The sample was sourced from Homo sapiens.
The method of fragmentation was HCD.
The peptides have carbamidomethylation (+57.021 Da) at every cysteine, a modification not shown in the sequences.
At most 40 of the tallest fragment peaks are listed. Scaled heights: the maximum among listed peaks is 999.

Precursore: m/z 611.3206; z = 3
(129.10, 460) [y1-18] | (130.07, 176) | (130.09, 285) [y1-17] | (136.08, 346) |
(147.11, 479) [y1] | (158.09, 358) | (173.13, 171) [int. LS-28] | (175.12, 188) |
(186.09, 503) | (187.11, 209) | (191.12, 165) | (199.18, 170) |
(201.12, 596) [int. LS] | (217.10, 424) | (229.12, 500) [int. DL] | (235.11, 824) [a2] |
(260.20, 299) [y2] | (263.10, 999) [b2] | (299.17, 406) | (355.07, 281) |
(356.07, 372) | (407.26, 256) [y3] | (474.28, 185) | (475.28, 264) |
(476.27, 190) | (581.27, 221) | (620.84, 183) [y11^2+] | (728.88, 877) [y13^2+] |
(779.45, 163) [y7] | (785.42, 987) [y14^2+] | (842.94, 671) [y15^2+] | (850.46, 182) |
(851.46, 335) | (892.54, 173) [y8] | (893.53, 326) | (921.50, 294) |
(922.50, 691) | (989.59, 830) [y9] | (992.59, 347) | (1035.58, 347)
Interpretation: FDLSQ[+0.9840]NHPLGMAIFLK
Reliability: moderate
Also possible: FDLSQN[+0.9840]HPLGMAIFLK (very low)
Protein match: Fatty acid synthase (FASN, P49327) | Neutral mass: 1830.940 Da